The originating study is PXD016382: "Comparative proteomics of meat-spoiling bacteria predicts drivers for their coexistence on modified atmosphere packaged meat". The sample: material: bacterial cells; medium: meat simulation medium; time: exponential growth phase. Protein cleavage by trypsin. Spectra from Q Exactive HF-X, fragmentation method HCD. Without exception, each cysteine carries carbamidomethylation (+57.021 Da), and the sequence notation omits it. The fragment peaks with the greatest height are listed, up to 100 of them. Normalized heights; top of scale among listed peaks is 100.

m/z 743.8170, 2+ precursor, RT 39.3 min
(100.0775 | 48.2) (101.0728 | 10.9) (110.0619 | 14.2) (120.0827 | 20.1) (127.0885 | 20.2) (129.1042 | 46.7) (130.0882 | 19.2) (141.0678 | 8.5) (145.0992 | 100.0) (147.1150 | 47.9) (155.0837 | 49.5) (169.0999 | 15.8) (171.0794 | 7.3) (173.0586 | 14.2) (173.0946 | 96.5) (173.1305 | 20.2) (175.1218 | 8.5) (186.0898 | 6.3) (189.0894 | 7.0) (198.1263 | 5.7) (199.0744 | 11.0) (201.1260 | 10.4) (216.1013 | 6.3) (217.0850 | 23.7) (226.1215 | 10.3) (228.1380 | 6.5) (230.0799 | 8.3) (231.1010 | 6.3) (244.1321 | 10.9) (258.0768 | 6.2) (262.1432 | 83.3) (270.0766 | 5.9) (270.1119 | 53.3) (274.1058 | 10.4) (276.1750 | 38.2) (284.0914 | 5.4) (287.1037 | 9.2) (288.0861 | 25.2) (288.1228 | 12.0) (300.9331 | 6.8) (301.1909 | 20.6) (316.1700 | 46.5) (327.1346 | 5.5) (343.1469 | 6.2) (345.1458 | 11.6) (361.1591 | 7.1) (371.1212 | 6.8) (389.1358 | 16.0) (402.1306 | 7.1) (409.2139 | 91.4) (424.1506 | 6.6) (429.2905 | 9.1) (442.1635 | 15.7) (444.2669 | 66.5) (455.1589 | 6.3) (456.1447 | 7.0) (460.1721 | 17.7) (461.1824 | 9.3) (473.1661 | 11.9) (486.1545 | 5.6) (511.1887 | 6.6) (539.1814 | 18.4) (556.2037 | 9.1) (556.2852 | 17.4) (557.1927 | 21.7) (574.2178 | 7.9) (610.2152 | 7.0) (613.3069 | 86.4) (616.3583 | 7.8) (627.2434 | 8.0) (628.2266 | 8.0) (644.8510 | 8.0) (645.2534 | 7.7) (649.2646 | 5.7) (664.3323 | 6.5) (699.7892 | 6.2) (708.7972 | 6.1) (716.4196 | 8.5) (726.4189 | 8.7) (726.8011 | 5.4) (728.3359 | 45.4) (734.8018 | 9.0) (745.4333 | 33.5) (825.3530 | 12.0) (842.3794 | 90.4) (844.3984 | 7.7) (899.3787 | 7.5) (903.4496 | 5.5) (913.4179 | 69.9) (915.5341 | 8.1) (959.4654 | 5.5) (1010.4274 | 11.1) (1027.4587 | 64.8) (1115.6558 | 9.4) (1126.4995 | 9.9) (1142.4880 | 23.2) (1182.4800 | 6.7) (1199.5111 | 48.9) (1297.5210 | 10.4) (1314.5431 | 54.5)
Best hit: ATDGDNANDGFFDK - 99%
Modified residues: none; Precursor error: +12.5 ppm; Bond coverage: 12 of 13; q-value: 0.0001; Protein match: Chaperone protein DnaJ (dnaJ, A0A1D2LEQ7); Residues: 294-307; Taxon: Brochothrix thermosphacta; Residues the ladder does not order: A1-T2
Fragment matches: imm F at 120.0827, y1-H2O at 129.1042, y1-NH3 at 130.0882, a2 at 145.0992, y1 at 147.1150, b2-H2O at 155.0837, int(DG) at 173.0586, b2 at 173.0946, int(NA) at 186.0898, int(TD-CO) at 189.0894, int(TD-H2O) at 199.0744, int(TD) at 217.0850, int(DN) at 230.0799, y2-H2O at 244.1321, y2 at 262.1432, b3-H2O at 270.1119, int(TDG) at 274.1058, int(GDN) at 287.1037, int(DGD) at 288.0861, b3 at 288.1228, b4-H2O at 327.1346, b4 at 345.1458, int(TDGD) at 389.1358, int(DGDN) at 402.1306, y3 at 409.2139, b5-H2O at 442.1635, b5 at 460.1721, b6-H2O at 556.2037, y4 at 556.2852, b6-NH3 at 557.1927, b6 at 574.2178, y5 at 613.3069, b7-H2O at 627.2434, b7-NH3 at 628.2266, b7 at 645.2534, y12-NH3(2+) at 649.2646, y13-NH3(2+) at 699.7892, y6 at 728.3359, y7-NH3 at 825.3530, y7 at 842.3794, y8 at 913.4179, y9-NH3 at 1010.4274, y9 at 1027.4587, y10 at 1142.4880, y11-NH3 at 1182.4800, y11 at 1199.5111, y12-NH3 at 1297.5210, y12 at 1314.5431